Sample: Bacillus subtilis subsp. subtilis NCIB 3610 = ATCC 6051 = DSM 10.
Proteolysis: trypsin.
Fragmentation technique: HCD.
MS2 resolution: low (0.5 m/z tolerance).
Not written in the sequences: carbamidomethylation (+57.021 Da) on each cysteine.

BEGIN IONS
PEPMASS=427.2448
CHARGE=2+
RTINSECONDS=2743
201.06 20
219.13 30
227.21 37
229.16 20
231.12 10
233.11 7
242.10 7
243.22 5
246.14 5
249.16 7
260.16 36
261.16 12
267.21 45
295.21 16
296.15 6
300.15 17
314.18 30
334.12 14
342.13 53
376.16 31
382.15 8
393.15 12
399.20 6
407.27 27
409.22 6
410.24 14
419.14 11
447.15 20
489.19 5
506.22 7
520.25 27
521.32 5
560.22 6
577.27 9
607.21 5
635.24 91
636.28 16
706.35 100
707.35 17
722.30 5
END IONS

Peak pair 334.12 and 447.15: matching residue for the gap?
Peak-to-peak difference 113.03; matches leucine or isoleucine (L/I), residue mass 113.08.

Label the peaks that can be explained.
260.16 is y2 +LK, 407.27 is y3 +F, 520.25 is y4 +L, 635.24 is y5 +D, 706.35 is y6 +A, 219.13 is b2 +FA, 334.12 is b3 +D, 447.15 is b4 +L, 707.35 is b6 +FL, 242.10 is y2-H2O, 201.06 is b2-H2O, 521.32 is y4 iso1, 636.28 is y5 iso1

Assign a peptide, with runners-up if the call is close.
FADLFLK
ID confidence: very high
Not ruled out: none

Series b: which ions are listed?
b2, b3, b4 and b6.